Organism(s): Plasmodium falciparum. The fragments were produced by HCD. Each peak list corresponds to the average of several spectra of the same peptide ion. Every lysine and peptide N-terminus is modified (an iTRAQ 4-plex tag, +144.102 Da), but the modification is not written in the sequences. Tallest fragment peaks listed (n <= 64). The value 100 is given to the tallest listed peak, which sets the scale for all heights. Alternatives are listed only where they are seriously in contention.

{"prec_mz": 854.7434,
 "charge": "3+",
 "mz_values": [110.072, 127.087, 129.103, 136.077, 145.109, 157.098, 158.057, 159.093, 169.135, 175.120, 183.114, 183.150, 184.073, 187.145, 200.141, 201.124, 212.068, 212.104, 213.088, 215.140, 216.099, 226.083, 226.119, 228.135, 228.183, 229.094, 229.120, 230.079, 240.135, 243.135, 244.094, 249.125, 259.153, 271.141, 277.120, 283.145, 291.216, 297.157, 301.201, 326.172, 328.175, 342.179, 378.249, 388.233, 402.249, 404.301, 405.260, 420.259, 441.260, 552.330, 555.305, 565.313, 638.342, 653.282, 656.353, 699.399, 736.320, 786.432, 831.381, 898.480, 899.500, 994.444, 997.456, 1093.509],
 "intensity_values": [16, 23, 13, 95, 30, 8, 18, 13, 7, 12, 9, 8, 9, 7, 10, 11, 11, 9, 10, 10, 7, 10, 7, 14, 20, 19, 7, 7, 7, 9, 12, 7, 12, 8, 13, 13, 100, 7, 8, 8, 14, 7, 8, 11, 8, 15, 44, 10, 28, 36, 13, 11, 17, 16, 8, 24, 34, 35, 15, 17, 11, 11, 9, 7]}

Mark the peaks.
291.22: y1
405.26: y2
552.33: y3
699.40: y4
786.43: y5
259.15: b1
653.28: b4
388.23: y2-NH3
328.18: b2-H3PO4
441.26: b3-H3PO4
555.31: b4-H3PO4
656.35: b5-H3PO4
736.32: b5-H2O
898.48: b7-H3PO4
183.11: int. LS-H2O
187.15: int. TI-CO
200.14: int. LN-CO
201.12: int. LS
215.14: int. TI
216.10: int. NT
226.08: int. EN-H2O
228.14: int. LN
229.09: int. NN
243.14: int. IE
244.09: int. EN
249.13: int. FE-CO
277.12: int. FE
342.18: int. NNL
136.08: imm(Y)
145.11: intact tag

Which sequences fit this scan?
1. NS[+79.9663]LNTIEYFENNLSFFNK 0.99

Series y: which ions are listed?
y1, y2, y3, y4 and y5.

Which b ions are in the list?
b1 and b4.

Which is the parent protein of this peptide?
Uncharacterized protein PF13_0277 (PF13_0277, Q8IDG7), residues 1771 to 1788.

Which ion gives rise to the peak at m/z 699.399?
Identity of m/z 699.399: y4 - the last 4 residues (FFNK), charge 1+.